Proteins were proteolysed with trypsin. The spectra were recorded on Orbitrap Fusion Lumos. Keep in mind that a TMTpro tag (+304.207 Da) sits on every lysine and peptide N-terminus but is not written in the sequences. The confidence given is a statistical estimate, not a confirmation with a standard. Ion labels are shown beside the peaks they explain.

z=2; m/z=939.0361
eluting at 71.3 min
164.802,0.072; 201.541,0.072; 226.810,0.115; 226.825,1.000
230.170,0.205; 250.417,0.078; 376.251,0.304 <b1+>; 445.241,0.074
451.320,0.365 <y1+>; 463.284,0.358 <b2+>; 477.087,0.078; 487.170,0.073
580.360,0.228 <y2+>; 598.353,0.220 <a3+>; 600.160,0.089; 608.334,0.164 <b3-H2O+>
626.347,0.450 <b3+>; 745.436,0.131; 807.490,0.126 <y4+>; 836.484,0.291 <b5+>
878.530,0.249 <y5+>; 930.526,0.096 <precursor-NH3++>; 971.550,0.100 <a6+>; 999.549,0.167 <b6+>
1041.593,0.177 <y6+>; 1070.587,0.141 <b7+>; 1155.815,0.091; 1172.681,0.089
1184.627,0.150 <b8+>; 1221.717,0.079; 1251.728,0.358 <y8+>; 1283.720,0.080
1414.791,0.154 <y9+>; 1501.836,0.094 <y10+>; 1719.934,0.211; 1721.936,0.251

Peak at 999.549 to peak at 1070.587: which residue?
The separation is 71.038, consistent with alanine (A) at residue mass 71.037.

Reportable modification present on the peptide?
Nope.

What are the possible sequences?
ASYPLYANLEK
Probability correct: 99%

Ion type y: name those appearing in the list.
y1, y2, y4, y5, y6, y8, y9 and y10.

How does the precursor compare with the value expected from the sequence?
The calculated m/z comes out at 939.0368, for an error of -0.8 ppm.

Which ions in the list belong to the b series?
b1, b2, b3, b5, b6, b7 and b8.

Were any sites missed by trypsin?
No missed cleavages.